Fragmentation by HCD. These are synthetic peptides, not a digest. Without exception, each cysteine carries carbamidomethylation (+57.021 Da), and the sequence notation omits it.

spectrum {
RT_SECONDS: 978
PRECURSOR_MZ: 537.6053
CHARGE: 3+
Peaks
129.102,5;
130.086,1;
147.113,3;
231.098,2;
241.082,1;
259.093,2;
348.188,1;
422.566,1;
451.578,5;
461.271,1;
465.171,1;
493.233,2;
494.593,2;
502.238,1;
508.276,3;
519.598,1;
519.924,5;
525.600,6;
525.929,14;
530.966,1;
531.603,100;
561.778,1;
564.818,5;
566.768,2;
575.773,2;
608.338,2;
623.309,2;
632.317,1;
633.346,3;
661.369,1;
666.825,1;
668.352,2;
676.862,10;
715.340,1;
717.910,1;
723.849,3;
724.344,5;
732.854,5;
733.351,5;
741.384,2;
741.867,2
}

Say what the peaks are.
[(147.113, "y1"), (348.188, "y3"), (461.271, "y4"), (608.338, "y5"), (508.276, "y8²⁺"), (564.818, "y9²⁺"), (633.346, "y10²⁺"), (422.566, "y10³⁺"), (676.862, "y11²⁺"), (451.578, "y11³⁺"), (741.384, "y12²⁺"), (494.593, "y12³⁺"), (259.093, "b2"), (502.238, "b8²⁺"), (575.773, "b9²⁺"), (632.317, "b10²⁺"), (732.854, "b12²⁺"), (129.102, "y1-H2O"), (130.086, "y1-NH3"), (668.352, "y11-NH3²⁺"), (241.082, "b2-H2O"), (465.171, "b4-H2O"), (493.233, "b8-H2O²⁺"), (566.768, "b9-H2O²⁺"), (623.309, "b10-H2O²⁺"), (666.825, "b11-H2O²⁺"), (723.849, "b12-H2O²⁺"), (724.344, "b12-NH3²⁺"), (231.098, "a2"), (531.603, "p-H2O³⁺"), (733.351, "b12²⁺ 13C")]

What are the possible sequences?
EESHLNRHFISNK
Est. probability: 99%
Alternative assignments: n/a